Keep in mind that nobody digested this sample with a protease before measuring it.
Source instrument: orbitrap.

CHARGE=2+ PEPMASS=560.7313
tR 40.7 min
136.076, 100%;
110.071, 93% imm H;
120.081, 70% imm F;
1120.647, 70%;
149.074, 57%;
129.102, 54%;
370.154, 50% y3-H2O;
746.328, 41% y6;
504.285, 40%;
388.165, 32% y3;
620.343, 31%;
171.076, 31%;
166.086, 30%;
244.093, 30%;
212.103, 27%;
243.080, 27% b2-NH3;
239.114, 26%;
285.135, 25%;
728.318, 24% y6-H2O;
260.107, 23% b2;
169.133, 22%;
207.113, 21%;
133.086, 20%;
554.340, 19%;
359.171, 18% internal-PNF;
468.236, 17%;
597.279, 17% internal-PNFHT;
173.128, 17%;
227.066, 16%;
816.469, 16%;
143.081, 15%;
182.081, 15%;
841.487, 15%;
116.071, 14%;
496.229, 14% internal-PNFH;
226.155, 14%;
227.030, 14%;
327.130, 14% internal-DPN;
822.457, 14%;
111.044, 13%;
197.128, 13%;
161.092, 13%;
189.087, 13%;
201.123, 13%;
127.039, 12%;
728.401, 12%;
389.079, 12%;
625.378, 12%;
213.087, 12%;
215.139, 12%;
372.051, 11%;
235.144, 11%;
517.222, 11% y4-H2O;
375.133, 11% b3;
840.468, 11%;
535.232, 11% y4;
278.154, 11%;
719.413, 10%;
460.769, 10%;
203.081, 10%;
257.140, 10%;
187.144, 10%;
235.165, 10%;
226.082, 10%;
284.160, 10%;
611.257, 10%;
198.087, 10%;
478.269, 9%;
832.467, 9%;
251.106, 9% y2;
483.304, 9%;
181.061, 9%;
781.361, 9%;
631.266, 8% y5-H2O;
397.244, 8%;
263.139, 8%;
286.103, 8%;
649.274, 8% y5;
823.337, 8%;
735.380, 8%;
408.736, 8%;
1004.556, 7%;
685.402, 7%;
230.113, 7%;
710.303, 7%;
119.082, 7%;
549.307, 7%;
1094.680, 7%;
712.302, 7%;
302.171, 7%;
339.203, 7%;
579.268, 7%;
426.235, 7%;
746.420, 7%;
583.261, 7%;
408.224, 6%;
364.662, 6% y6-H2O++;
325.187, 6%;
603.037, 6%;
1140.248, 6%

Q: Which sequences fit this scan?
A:
  MQDPNFHTM [high, 99%]

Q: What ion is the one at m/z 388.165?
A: m/z 388.165 is y3: the last 3 residues (HTM), charge 1+.